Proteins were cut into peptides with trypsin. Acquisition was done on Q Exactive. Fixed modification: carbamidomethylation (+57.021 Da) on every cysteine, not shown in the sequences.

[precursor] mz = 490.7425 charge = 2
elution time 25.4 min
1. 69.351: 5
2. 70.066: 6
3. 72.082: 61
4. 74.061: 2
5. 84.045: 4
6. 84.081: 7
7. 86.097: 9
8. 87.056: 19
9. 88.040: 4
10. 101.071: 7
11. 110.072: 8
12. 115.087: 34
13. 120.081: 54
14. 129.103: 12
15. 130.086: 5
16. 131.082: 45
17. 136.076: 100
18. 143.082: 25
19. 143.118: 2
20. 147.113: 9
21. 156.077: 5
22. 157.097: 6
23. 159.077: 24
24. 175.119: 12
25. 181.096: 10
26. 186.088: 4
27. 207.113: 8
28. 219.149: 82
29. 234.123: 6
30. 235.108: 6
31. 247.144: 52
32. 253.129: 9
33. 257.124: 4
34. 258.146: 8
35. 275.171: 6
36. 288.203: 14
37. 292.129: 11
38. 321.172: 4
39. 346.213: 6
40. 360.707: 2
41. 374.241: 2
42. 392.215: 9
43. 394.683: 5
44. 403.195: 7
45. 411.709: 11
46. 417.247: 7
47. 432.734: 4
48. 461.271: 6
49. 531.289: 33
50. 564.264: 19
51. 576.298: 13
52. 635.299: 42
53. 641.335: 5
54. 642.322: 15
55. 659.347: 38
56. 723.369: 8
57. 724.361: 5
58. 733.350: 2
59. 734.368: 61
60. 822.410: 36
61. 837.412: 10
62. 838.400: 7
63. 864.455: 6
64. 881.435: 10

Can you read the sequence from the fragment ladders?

A precursor at m/z 490.7425 with charge 2+ means a neutral mass of 979.470 Da.

Beginning at water plus a proton (19.018), read the y ions from the C-terminus:
y1 175.119: +156.101 = R
y2 288.203: +113.084 = L/I
y3 417.247: +129.044 = E
y4 531.289: +114.042 = N
y5 659.347: +128.058 = Q
y6 822.410: +163.063 = Y
MH+ - last y ion: 158.07 = tentatively A + S, or G + T, order unknown

These singly charged ions give only part of the sequence: [158.07]YQNELR. I and L are not distinguished.

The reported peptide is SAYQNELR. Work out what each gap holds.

Gap 158.07 -> SA (158.069)
Whole peptide: calculated 979.472 Da, measured 979.470.

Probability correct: 0.99
Annotation:
ion	m/z
immonium E-H2O	84.045
immonium L/I	86.097
immonium N	87.056
immonium Q	101.071
a2	131.082
immonium Y	136.076
b2	159.077
y1	175.119
y2	288.203
y5-H2O^2	321.172
y6-NH3^2	403.195
y6^2	411.709
y3	417.247
y4	531.289
y5-H2O	641.335
y5-NH3	642.322
y5	659.347
y6	822.410
Probably mixed in: AANFDSVQK, 2+, precursor 490.25. Ions: b2 143.082, y1 147.113, b3 257.124, y2 275.171, y3 374.241, y4 461.271, y5 576.298, y6 723.369, y7 837.412